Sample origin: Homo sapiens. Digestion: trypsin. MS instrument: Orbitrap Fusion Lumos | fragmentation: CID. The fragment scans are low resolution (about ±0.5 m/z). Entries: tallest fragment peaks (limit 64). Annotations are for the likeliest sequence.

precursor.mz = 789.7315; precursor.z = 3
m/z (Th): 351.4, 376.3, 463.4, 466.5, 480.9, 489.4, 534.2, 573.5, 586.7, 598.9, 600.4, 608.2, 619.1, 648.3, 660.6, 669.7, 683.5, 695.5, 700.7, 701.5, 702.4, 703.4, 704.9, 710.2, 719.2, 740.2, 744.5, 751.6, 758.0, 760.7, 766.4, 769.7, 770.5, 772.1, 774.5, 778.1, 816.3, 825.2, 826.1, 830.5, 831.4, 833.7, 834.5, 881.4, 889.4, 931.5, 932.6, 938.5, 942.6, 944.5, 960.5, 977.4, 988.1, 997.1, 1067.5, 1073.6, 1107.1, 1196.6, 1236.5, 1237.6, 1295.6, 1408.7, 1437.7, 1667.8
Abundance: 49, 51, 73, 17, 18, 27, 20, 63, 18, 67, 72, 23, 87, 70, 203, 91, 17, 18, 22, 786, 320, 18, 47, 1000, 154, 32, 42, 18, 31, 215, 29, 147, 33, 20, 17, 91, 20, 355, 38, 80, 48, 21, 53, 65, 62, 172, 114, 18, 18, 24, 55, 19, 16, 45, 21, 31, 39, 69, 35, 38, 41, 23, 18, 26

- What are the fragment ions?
  351.4 y4++; 376.3 y1; 489.4 y2; 619.1 b8++; 660.6 b9-H2O++; 669.7 b9++; 701.5 y4; 702.4 y4 isotope; 710.2 b10-H2O++; 719.2 b10++; 760.7 b11-H2O++; 769.7 b11++; 825.2 b12-H2O++; 830.5 y5; 831.4 y5 isotope; 931.5 y6; 932.6 y6 isotope; 977.4 b6; 1236.5 b8

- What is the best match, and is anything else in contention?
  [+229.1629]-TQC[+57.0215]PTC[+57.0215]C[+57.0215]VTVTEPDLK[+229.1629] (0.99)

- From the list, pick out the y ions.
  y1, y2, y4, y5 and y6.

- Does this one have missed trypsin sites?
  None were missed.